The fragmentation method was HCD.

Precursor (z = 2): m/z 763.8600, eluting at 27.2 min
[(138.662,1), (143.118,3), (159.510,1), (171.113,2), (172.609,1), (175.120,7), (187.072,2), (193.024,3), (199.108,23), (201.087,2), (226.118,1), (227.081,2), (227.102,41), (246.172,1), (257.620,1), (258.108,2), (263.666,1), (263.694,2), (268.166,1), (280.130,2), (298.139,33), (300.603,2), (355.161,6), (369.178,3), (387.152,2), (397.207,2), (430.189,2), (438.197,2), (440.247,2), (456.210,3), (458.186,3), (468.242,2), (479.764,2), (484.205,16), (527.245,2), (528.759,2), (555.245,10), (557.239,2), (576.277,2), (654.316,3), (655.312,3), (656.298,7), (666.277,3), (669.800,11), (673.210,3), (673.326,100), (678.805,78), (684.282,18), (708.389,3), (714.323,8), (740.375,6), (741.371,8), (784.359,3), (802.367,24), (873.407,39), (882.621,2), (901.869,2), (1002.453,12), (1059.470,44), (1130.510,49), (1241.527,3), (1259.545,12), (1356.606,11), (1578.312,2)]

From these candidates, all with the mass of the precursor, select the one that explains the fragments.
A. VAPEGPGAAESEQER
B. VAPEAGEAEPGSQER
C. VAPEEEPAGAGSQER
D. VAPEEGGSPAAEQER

Best fit: B

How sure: very high
Annotated peaks:
143.118 → a2
171.113 → b2
175.120 → y1
187.072 → GE internal
199.108 → PE-CO internal
201.087 → EA internal
227.102 → PE internal
258.108 → QE internal
268.166 → b3
280.130 → APE-H2O internal
298.139 → APE internal
355.161 → PEAG internal
369.178 → APEA internal
387.152 → EAGE internal
397.207 → b4
440.247 → a5
468.242 → b5
484.205 → PEAGE internal
555.245 → PEAGEA internal
557.239 → y11-NH3++
576.277 → y5
654.316 → b7
655.312 → y6-H2O
656.298 → y6-NH3
669.800 → y13-H2O++
673.326 → y6
678.805 → y13++
714.323 → y14++
784.359 → y7-H2O
802.367 → y7
873.407 → y8
1002.453 → y9
1059.470 → y10
1130.510 → y11
1241.527 → y12-H2O
1259.545 → y12
1356.606 → y13